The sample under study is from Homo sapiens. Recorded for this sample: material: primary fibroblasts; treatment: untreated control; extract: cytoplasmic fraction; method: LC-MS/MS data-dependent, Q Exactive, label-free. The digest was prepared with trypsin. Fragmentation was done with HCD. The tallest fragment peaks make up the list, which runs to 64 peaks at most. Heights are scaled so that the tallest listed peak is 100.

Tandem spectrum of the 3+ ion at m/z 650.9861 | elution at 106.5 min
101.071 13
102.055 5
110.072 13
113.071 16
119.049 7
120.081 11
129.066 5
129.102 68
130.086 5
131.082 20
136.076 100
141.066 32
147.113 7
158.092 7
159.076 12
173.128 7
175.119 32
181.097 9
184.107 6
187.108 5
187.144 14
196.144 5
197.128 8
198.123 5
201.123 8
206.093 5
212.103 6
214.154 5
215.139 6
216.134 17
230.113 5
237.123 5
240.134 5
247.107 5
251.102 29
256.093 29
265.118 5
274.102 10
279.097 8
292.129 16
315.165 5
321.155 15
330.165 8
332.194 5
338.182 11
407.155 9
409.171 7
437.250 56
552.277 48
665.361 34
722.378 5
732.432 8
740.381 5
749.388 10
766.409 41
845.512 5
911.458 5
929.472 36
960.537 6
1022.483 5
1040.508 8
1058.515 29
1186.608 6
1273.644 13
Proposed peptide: GTDYQLSKEYTLDVYR (prob. 99%)
Chemical formula: C87H131N21O30
Calculated monoisotopic mass: 1949.9371 Da
Bond coverage: 12 of 15
Organism: Homo sapiens
Measured neutral mass: 1949.936 Da
Residues whose order the peaks leave open: G1-T2, Y4-L6
Annotation:
101.071 13 imm(Q)
102.055 5 imm(E)
110.072 13 ?
113.071 16 ?
119.049 7 ?
120.081 11 ?
129.066 5 ?
129.102 68 ?
130.086 5 ?
131.082 20 a2
136.076 100 imm(Y)
141.066 32 b2-H2O
147.113 7 ?
158.092 7 y1-NH3
159.076 12 b2
173.128 7 int. LS-CO
175.119 32 y1
181.097 9 ?
184.107 6 ?
187.108 5 ?
187.144 14 int. TL-CO
196.144 5 ?
197.128 8 int. TL-H2O
198.123 5 int. SK-H2O
201.123 8 int. LS
206.093 5 ?
212.103 6 ?
214.154 5 ?
215.139 6 int. TL
216.134 17 int. SK
230.113 5 ?
237.123 5 int. YT-CO
240.134 5 ?
247.107 5 int. YT-H2O
251.102 29 int. DY-CO
256.093 29 b3-H2O
265.118 5 int. YT
274.102 10 b3
279.097 8 int. DY
292.129 16 int. YQ
315.165 5 ?
321.155 15 y2-NH3
330.165 8 int. TLD
332.194 5 ?
338.182 11 y2
407.155 9 int. DYQ
409.171 7 ?
437.250 56 y3
552.277 48 y4
665.361 34 y5
722.378 5 ?
732.432 8 ?
740.381 5 ?
749.388 10 y6-NH3
766.409 41 y6
845.512 5 ?
911.458 5 y7-H2O
929.472 36 y7
960.537 6 ?
1022.483 5 b9
1040.508 8 y8-H2O
1058.515 29 y8
1186.608 6 y9
1273.644 13 y10